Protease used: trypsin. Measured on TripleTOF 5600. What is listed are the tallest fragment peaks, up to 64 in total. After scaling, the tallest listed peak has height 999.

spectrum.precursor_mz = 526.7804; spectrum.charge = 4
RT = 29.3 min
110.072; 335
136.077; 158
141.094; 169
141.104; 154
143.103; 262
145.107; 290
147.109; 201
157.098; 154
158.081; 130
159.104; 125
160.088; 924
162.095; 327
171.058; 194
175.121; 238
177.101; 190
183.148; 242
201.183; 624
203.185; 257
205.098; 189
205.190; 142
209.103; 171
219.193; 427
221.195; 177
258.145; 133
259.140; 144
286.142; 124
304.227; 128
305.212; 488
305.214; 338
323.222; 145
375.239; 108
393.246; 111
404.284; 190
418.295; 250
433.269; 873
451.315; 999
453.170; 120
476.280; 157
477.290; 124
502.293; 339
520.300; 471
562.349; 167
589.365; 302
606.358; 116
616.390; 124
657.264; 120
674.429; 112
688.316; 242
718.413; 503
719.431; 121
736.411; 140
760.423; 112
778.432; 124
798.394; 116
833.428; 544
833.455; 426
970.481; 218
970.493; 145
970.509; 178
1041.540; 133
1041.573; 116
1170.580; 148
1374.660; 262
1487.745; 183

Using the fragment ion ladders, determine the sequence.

The 4+ precursor ion, m/z 526.7804, has neutral mass 2103.092 Da.

The y ions, taken from the C-terminus, build up from water plus a proton (19.018):
y1 175.121: +156.103 = R
y3 375.239: +200.118 = a gap that could be L/I + S, or T + V
y4 476.280: +101.041 = T
y5 589.365: +113.085 = L/I
y6 718.413: +129.048 = E
y7 833.428: +115.015 = D
y8 970.493: +137.065 = H
y9 1041.540: +71.047 = A
y10 1170.580: +129.040 = E
y12 1374.660: +204.080 = a gap that could be F + G
y13 1487.745: +113.085 = L/I
The last y ion falls 616.35 short of MH+, which corresponds to a gap, not read here

b-ion series, N-terminus onward, starting at 1.007 (a proton):
b1 433.269: +432.262 = Q with the terminal +304.21
b2 520.300: +87.031 = S

Across the two ladders, b 520.300 to the complement of y 1487.745: 97.06 = P

Combined: [+304.2054]-QSPL[204.080 Da]EAHDELT[200.118 Da]R. These steps give only the mass of each gap. L = Leu or Ile.

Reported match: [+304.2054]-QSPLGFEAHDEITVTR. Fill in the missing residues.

GF accounts for the 204.080 gap (calc. 204.090).
VT accounts for the 200.118 gap (calc. 200.116).
The peptide's calculated mass is 2103.090 Da.

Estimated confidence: very high
Annotation: 175.121 is y1 | 375.239 is y3 | 476.280 is y4 | 589.365 is y5 | 718.413 is y6 | 833.428 is y7 | 970.493 is y8 | 1041.540 is y9 | 1170.580 is y10 | 1374.660 is y12 | 1487.745 is y13 | 433.269 is b1 | 520.300 is b2 | 259.140 is y2-NH3 | 502.293 is b2-H2O | 453.170 is internal EAHD | 110.072 is immonium H | 305.212 is whole tag